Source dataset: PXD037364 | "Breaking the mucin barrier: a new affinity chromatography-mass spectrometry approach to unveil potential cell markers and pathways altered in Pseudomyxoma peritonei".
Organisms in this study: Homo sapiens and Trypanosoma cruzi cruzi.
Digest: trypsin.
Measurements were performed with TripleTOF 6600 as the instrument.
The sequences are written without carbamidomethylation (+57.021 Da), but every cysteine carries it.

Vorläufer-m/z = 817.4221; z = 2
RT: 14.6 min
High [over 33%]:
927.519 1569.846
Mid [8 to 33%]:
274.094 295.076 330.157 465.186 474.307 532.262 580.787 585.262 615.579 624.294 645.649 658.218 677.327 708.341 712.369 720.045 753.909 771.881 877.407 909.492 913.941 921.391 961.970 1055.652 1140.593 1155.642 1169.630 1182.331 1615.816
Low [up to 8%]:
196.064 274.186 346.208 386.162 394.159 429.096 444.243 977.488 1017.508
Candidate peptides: {"M(+15.99)M(+15.99)VANKPDKIQQAK": "90%"}
Modifications: oxidation on M1 and oxidation on M2
Error: -1.9 ppm
Explained intensity: 18%
Backbone bonds with an ion: 5 of 13
Source protein: Sorting nexin-2 (SNX2, O60749)
Organism: Homo sapiens
Precursor neutral mass: 1632.830 Da
Order taken from the database: V3-A4, N5-K6, P7-I10, Q12-K14
Peak identities:
  346.208 y3
  927.519 y8
  295.076 b2
  465.186 b4
  580.787 b10(2+)
  909.492 y8-18